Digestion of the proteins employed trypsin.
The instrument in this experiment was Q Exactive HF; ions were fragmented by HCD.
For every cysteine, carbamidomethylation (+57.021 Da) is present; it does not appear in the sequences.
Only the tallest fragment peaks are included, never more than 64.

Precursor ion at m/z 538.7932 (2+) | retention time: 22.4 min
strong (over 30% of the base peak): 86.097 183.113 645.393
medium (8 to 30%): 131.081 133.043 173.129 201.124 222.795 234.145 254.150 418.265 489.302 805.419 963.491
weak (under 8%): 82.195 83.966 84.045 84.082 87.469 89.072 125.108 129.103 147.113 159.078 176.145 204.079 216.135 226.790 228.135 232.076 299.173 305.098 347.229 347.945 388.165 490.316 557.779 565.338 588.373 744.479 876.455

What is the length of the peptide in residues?
Residue count: 11.

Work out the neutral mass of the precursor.
By the relation M = (m/z − 1.00728) × 2, M is 1075.572 Da.

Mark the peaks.
147.113 [y(1)], 234.145 [y(2)], 347.229 [y(3)], 418.265 [y(4)], 489.302 [y(5)], 588.373 [y(6)], 645.393 [y(7)], 805.419 [y(8)], 876.455 [y(9)], 963.491 [y(10)], 201.124 [b(2)], 129.103 [y(1)-18], 216.135 [y(2)-18], 183.113 [b(2)-18], 254.150 [b(3)-18], 173.129 [a(2)], 131.081 [int. SA-28], 159.078 [int. SA], 204.079 [int. AC-28], 228.135 [int. GVA], 232.076 [int. AC], 299.173 [int. GVAA], 388.165 [int. ACGV], 84.082 [imm K-17], 86.097 [imm L/I], 133.043 [imm C(cam)]

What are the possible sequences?
LSACGVAAISK [99%]

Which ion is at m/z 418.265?
Peak at m/z 418.265, assigned y(4): the last 4 residues (AISK), charge 1+.

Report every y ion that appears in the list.
y1, y2, y3, y4, y5, y6, y7, y8, y9 and y10.